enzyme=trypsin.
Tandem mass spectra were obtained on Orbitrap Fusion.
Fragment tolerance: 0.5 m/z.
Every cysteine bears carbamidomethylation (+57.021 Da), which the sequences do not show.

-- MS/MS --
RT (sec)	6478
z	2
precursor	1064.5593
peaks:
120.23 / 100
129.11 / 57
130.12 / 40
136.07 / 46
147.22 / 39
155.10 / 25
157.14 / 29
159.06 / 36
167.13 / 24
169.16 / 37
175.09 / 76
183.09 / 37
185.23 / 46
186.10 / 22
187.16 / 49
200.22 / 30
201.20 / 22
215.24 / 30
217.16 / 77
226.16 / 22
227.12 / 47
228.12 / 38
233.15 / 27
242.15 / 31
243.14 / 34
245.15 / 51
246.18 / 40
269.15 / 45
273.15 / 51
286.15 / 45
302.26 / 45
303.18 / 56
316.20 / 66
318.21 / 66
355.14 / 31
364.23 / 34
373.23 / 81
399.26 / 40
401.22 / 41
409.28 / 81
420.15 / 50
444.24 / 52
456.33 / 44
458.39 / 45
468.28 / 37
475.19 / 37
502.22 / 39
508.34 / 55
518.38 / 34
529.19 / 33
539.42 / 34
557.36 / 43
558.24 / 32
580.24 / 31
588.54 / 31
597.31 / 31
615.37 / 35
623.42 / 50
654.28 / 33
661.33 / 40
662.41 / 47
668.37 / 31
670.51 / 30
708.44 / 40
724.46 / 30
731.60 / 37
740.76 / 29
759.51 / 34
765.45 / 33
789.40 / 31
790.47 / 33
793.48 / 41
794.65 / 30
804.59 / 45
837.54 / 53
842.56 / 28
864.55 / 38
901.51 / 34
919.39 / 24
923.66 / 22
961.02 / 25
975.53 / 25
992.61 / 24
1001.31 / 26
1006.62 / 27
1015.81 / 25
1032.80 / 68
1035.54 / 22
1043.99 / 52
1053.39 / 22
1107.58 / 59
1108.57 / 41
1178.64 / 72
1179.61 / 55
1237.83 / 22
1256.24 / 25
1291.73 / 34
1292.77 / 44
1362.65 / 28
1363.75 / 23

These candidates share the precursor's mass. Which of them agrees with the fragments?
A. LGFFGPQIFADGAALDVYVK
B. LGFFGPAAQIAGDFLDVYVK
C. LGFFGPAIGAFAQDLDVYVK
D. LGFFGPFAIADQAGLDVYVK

D. Totals of matched b and y ions: 6 for A, 6 for B, 6 for C and 14 for D.

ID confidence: 99%
Peak annotations: 120.23: imm(F), 129.11: y1-H2O+, 136.07: imm(Y), 147.22: y1+, 318.21: b3+, 409.28: y3+, 508.34: y4+, 623.42: y5+, 793.48: y7+, 837.54: b8+, 864.55: y8+, 975.53: y9-NH3+, 992.61: y9+, 1107.58: y10+, 1108.57: y10+ isotope, 1178.64: y11+, 1179.61: y11+ isotope, 1291.73: y12+, 1362.65: y13+, 1363.75: y13+ isotope